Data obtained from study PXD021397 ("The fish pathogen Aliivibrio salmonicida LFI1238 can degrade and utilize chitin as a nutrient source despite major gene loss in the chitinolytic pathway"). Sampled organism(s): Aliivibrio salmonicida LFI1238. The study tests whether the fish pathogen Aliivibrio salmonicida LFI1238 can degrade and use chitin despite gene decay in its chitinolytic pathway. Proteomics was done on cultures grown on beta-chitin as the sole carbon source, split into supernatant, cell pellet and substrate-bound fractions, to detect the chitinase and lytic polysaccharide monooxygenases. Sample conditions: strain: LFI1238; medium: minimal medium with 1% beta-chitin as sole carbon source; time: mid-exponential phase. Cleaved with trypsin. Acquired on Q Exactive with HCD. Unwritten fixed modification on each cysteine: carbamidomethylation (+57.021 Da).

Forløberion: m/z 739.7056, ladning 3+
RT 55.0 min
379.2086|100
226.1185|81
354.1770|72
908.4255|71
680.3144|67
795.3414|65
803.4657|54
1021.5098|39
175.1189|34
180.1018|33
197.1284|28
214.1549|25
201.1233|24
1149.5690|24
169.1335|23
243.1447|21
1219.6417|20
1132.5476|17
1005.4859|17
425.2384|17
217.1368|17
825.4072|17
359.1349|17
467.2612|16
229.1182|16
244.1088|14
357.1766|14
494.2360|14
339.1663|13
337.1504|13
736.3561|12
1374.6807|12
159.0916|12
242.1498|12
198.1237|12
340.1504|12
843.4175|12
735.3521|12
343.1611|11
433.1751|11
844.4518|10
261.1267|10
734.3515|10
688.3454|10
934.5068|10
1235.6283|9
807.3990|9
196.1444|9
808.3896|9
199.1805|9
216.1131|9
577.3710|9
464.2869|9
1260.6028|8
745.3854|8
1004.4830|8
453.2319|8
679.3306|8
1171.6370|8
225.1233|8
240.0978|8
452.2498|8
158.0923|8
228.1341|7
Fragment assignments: 175.1189 = y1, 379.2086 = y3, 494.2360 = y4, 680.3144 = y5, 795.3414 = y6, 908.4255 = y7, 1021.5098 = y8, 1149.5690 = y9, 1374.6807 = y11, 242.1498 = b2, 357.1766 = b3, 843.4175 = b8, 158.0923 = y1-NH3, 1004.4830 = y8-NH3, 1132.5476 = y9-NH3, 1260.6028 = y10-NH3, 679.3306 = y11-NH3 2+, 808.3896 = y14-H2O 2+, 225.1233 = b2-NH3, 339.1663 = b3-H2O, 340.1504 = b3-NH3, 452.2498 = b4-H2O, 453.2319 = b4-NH3, 825.4072 = b8-H2O, 214.1549 = a2, 198.1237 = int(PQ-CO), 201.1233 = int(ID-CO), 226.1185 = int(PQ), 228.1341 = int(IN), 229.1182 = int(ID), 343.1611 = int(DIN), 354.1770 = int(PQQ), 359.1349 = int(WDG), 467.2612 = int(PQQL), 159.0916 = imm W
Ranking:
1. QIDINSTAPQQLIDWDGFR (confidence 0.99)
Mods: none
Chemical formula: C98H149N27O32
Calculated monoisotopic mass: 2216.0862 Da
Bond coverage: 11 of 18
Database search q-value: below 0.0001
From protein: 2',3'-cyclic-nucleotide 2'-phosphodiesterase/3'-nucleotidase (cpdB, B6ELP1)
Protein's organism: Aliivibrio salmonicida
Observed mass: 2216.095 Da